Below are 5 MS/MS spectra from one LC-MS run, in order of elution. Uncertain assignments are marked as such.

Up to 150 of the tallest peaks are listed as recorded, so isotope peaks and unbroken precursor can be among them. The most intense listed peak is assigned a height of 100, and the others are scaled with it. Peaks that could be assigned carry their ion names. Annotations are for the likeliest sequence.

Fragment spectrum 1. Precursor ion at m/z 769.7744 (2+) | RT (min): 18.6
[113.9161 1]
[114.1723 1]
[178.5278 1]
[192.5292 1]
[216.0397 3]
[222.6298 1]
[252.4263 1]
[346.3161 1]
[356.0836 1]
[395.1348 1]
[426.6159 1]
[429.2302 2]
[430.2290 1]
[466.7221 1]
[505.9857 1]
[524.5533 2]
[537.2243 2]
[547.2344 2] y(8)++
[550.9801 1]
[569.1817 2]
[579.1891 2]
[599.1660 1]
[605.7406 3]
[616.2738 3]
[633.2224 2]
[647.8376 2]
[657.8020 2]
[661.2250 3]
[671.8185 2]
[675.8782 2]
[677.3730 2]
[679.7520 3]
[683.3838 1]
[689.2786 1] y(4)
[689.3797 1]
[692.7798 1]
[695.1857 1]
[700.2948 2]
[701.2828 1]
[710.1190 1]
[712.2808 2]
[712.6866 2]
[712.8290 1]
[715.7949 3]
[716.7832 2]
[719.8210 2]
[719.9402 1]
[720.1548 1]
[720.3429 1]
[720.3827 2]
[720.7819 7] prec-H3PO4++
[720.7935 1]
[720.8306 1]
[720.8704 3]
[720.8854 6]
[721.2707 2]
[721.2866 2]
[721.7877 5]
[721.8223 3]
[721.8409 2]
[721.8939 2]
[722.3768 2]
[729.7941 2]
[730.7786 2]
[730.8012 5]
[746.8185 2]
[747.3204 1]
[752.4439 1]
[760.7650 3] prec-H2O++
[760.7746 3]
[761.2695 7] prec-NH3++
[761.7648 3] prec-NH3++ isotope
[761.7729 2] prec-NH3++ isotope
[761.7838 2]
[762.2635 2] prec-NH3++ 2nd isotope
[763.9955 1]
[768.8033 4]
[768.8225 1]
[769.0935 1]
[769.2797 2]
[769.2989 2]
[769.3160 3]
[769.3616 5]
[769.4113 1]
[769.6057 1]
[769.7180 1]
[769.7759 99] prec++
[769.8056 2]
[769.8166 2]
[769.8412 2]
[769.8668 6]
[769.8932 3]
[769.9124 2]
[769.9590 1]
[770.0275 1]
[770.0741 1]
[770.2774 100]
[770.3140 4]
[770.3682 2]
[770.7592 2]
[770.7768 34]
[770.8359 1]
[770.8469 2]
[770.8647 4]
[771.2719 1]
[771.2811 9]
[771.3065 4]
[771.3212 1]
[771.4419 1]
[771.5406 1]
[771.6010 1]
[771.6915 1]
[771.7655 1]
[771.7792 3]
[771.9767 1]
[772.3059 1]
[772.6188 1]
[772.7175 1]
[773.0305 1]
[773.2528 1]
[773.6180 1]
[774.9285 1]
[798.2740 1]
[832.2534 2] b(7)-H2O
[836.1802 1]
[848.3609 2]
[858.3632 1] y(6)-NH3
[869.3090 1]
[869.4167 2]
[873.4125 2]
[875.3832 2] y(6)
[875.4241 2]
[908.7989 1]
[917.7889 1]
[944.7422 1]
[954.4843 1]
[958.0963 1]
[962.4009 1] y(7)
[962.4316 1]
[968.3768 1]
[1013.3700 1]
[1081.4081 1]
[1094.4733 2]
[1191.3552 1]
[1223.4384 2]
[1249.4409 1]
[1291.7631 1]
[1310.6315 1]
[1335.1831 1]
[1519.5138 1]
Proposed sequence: YS[Phospho]DMSSVY[Phospho]RDR
Certainty: 0.80
Could also be: none found

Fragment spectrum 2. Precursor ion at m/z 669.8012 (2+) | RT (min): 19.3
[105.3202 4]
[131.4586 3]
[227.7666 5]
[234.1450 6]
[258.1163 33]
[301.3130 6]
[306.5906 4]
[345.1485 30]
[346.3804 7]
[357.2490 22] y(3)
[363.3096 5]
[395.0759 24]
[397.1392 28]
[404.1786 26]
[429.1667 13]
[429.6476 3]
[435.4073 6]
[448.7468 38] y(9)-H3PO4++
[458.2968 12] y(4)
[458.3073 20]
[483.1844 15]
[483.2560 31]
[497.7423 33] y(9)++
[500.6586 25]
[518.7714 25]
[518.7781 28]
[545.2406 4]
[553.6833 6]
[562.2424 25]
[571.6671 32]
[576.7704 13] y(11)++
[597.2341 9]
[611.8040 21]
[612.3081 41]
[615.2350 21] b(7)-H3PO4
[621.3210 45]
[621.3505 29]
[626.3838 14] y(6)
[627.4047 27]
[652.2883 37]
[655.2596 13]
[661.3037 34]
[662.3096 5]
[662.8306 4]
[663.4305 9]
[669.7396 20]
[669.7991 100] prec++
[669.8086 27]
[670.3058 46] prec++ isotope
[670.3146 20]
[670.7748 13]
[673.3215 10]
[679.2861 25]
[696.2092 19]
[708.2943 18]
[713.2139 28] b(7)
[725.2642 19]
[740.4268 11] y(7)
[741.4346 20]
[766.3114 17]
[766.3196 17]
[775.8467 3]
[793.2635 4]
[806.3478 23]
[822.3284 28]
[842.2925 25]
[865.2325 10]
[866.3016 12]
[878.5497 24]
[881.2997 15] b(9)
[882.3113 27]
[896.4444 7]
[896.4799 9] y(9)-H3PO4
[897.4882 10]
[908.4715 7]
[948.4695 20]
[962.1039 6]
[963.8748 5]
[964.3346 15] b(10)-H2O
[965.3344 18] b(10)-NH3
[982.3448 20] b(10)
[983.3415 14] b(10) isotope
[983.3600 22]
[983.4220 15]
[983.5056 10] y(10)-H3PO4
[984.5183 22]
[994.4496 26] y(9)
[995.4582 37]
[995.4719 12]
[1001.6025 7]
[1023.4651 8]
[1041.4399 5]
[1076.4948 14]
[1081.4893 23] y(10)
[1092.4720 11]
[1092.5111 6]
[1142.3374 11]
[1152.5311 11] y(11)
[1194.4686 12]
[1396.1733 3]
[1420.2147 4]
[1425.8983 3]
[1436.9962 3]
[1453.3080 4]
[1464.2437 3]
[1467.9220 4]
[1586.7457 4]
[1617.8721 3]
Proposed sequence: GEASSS[Phospho]NPATPIK
Certainty: 0.65
Could also be: GEASS[Phospho]SNPATPIK 0.30
The site of the modification is ambiguous.
Source protein: Golgin subfamily A member 3 (GOLGA3, Q08378); Position in protein: 1387-1399

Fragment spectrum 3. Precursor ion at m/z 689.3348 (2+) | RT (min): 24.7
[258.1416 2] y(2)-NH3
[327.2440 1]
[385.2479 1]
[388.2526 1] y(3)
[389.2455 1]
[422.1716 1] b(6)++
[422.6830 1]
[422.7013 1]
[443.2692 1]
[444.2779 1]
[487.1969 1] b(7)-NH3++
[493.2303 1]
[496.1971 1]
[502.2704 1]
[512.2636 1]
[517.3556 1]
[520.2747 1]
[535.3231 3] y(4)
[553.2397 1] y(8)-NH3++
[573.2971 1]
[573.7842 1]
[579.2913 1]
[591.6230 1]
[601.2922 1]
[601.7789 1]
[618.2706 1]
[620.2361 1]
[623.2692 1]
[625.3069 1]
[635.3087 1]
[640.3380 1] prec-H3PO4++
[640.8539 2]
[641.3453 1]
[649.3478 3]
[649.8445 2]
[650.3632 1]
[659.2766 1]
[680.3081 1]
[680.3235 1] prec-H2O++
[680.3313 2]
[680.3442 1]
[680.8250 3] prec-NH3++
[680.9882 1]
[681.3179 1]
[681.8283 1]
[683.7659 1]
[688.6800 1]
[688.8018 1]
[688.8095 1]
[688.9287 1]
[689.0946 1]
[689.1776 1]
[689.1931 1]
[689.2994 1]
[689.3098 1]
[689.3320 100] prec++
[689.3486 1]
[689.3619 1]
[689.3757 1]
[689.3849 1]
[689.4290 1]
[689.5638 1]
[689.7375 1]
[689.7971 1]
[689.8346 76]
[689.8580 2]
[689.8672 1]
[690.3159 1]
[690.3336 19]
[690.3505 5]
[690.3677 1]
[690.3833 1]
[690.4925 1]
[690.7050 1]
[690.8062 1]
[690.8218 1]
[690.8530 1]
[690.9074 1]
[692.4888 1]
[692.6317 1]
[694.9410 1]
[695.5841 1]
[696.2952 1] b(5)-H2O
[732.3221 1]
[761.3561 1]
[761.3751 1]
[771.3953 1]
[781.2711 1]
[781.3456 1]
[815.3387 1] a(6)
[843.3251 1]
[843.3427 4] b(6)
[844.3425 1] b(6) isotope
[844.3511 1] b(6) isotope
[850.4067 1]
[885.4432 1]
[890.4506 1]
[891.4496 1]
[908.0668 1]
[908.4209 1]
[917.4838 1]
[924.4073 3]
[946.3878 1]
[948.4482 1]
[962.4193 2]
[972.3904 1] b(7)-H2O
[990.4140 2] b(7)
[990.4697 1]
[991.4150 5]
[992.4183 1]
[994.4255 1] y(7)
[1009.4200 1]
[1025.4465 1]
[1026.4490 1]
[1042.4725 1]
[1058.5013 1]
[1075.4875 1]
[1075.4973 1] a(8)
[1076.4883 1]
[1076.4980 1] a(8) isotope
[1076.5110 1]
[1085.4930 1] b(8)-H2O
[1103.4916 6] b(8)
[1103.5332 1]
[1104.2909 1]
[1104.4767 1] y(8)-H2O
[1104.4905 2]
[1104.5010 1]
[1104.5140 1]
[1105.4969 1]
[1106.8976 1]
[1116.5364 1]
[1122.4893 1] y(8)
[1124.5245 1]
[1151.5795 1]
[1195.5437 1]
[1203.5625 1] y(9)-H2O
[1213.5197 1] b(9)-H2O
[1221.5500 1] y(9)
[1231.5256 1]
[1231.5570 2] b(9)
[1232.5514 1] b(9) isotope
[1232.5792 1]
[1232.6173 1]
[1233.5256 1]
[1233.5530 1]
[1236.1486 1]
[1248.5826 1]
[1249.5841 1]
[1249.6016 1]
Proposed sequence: RVQSY[Phospho]EFLQK
Certainty: 0.99
Could also be: none found
Modified residues: phosphorylation on Y5; Molecular formula: C59H93N16O20P; Backbone bonds with an ion: 7 of 9; Source protein: DNA-directed RNA polymerase III subunit RPC5 (POLR3E, Q9NVU0); Position in protein: 189-198

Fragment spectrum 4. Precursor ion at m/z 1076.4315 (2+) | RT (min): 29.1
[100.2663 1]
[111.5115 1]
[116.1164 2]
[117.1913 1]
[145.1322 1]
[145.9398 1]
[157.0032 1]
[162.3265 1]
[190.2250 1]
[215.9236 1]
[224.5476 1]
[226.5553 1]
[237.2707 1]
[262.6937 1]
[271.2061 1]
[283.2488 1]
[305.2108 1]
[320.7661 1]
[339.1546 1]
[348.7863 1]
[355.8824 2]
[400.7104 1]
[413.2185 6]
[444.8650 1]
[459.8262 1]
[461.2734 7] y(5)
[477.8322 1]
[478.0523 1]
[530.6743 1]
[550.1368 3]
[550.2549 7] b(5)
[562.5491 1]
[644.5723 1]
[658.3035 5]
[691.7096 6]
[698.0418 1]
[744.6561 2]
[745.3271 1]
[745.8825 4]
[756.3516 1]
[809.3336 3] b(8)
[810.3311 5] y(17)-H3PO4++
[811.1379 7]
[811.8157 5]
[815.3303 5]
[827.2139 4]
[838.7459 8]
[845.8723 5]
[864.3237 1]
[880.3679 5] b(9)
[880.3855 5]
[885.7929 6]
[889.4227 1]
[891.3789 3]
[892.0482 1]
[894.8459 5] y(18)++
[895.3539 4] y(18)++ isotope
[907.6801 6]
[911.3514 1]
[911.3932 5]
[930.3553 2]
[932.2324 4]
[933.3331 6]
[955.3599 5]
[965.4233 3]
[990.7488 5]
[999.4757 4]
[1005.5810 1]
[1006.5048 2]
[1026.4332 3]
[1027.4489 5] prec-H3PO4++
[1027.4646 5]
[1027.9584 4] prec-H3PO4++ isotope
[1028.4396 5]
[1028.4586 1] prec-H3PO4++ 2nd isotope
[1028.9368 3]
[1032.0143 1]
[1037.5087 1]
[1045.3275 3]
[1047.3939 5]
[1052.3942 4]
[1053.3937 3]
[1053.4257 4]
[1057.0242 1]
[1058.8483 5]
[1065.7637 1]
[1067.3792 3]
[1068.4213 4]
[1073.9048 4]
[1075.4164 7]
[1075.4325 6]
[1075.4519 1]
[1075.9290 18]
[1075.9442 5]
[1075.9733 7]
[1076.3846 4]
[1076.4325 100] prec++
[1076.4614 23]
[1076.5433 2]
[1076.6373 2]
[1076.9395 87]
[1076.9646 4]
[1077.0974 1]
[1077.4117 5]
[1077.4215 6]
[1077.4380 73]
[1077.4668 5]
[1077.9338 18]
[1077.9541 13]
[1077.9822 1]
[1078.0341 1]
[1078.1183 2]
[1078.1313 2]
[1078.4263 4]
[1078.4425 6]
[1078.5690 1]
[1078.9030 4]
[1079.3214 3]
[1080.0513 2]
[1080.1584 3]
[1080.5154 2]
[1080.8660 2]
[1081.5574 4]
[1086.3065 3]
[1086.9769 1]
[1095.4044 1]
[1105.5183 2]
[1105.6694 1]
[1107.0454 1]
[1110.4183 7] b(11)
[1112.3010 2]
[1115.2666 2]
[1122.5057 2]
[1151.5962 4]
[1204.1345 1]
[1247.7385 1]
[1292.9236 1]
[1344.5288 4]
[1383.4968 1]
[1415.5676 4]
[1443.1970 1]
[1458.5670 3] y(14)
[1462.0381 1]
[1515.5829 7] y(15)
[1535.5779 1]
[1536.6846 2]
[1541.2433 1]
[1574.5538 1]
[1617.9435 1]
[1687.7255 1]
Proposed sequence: YLSADSGDADDS[Phospho]DADLGSAVK
Certainty: 0.85
Could also be: YLSADSGDADDSDADLGS[Phospho]AVK 0.05
The site of the modification is ambiguous.
Modified residues: phosphorylation on S12; Molecular formula: C84H131N22O42P; Backbone bonds with an ion: 8 of 20; Source protein: Transcription termination factor 1 (TTF1, Q15361); Position in protein: 476-496

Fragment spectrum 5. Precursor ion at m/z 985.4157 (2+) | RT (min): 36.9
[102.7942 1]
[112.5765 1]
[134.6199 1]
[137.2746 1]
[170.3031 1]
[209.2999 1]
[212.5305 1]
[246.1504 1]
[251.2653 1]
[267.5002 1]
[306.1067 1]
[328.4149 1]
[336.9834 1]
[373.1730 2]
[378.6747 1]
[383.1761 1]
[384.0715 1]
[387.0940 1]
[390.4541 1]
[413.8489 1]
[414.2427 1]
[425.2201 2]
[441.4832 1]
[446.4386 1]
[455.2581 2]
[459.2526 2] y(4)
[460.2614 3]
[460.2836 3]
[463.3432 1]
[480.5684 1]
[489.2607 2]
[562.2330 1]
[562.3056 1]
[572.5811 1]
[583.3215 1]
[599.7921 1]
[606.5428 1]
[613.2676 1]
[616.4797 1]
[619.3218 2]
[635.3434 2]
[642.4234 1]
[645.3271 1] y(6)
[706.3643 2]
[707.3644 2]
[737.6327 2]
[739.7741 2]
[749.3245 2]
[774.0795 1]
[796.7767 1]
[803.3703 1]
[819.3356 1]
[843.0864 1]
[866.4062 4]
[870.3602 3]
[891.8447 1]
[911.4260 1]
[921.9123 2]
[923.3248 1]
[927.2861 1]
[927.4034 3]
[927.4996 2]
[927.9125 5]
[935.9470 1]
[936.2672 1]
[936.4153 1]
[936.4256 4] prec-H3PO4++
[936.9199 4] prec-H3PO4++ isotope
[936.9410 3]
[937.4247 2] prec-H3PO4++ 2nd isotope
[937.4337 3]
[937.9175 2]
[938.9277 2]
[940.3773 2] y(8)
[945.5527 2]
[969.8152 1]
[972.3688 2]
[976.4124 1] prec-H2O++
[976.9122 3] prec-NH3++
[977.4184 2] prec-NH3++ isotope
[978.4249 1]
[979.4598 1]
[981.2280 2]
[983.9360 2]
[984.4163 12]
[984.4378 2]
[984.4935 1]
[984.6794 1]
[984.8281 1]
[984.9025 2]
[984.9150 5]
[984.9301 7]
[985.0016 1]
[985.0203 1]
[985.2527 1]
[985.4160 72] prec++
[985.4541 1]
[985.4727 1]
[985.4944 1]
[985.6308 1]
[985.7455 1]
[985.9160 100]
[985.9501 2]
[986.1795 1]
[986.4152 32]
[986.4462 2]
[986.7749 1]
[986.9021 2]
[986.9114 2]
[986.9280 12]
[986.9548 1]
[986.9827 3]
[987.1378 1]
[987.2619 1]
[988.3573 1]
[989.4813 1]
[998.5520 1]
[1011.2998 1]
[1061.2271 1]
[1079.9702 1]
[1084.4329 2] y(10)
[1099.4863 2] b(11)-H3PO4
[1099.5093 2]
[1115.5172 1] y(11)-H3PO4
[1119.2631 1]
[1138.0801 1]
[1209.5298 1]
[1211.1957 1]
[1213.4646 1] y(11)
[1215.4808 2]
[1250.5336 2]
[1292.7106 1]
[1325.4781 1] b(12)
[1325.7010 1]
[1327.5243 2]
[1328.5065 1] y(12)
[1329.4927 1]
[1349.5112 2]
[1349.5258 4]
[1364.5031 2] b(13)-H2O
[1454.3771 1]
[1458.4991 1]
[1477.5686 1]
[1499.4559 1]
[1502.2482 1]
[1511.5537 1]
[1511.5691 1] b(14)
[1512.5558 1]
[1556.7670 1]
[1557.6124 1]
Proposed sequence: WGLGLDDEGSS[Phospho]QGEPQSK
Certainty: 0.70
Could also be: WGLGLDDEGS[Phospho]SQGEPQSK 0.20
The site of the modification is ambiguous.
Source protein: CREB-binding protein (CREBBP, Q92793); Position in protein: 1745-1762

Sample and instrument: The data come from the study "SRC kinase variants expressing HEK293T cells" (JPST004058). Sample from Homo sapiens. Lysate digested with EasyPep Mini kit; phosphopeptides enriched with High-Select TiO2 kit; LC-MS/MS. Sample details: strain: HEK293T; material: cell lysate; extract: TiO2 phosphopeptide enrichment. Cleavage enzyme: trypsin.